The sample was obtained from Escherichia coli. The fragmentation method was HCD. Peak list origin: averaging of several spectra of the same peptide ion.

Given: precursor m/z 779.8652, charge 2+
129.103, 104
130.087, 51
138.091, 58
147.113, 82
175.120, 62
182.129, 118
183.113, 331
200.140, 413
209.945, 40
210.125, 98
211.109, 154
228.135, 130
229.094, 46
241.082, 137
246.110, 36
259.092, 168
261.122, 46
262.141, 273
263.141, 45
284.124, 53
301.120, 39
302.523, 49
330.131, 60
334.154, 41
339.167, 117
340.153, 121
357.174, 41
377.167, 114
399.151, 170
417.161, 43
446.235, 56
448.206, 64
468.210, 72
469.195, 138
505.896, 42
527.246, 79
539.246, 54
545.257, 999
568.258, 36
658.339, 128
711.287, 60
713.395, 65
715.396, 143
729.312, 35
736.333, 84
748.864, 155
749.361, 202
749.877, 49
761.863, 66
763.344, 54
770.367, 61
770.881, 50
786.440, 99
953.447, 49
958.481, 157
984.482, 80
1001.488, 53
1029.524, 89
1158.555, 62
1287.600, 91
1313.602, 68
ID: QVEE(co2)AGDKLPADDK
Conf.: 0.95
Intensity explained: 55% | Cleavages seen: 11 of 13 | Protein match: Chaperone protein DnaK (dnaK, P0A6Y8) | Protein positions: 549-562 | Species: Escherichia coli
Peaks accounted for: y(1)-H2O (129.103); y(1)-NH3 (130.087); y(1) (147.113); a(2) (200.140); b(2)-H2O (210.125); b(2)-NH3 (211.109); b(2) (228.135); y(2) (262.141); y(2) 13C (263.141); internal PAD (284.124); b(3)-H2O (339.167); b(3)-NH3 (340.153); b(3) (357.174); y(3) (377.167); internal PADD (399.151); y(4) (448.206); y(5)-H2O (527.246); y(5) (545.257); y(6) (658.339); y(7) (786.440); y(9) (958.481); y(10) (1029.524); y(12)-H2O (1313.602)